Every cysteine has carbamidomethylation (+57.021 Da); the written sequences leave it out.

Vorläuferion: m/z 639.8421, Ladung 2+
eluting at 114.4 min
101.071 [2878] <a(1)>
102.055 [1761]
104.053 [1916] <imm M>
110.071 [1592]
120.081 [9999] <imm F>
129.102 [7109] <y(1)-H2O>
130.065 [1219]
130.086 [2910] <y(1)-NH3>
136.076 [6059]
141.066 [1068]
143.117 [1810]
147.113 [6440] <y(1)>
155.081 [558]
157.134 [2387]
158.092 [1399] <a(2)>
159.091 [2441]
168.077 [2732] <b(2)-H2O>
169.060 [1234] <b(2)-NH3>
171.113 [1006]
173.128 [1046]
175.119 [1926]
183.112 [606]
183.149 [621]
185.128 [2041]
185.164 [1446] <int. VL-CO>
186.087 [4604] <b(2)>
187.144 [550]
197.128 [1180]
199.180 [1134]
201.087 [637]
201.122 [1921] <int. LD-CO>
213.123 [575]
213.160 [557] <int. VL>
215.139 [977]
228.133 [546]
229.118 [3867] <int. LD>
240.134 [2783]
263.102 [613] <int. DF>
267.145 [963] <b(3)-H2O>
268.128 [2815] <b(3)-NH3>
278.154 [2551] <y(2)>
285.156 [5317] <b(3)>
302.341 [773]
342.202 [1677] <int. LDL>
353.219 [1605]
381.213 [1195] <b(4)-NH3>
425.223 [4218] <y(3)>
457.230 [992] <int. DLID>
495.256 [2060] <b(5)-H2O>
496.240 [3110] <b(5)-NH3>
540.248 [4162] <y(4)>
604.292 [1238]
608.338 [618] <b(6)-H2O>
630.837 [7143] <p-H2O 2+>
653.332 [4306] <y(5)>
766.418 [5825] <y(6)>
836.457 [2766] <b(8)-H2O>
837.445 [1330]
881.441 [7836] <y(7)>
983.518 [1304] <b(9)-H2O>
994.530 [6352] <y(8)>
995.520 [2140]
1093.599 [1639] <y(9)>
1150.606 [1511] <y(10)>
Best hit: QGVLDLIDFMK, confident
PTMs: none; Monoisotopic mass: 1277.6690 Da; Explained intensity: 74%; Backbone bonds with an ion: 10 of 10

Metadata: The protein sample was treated with trypsin for digestion.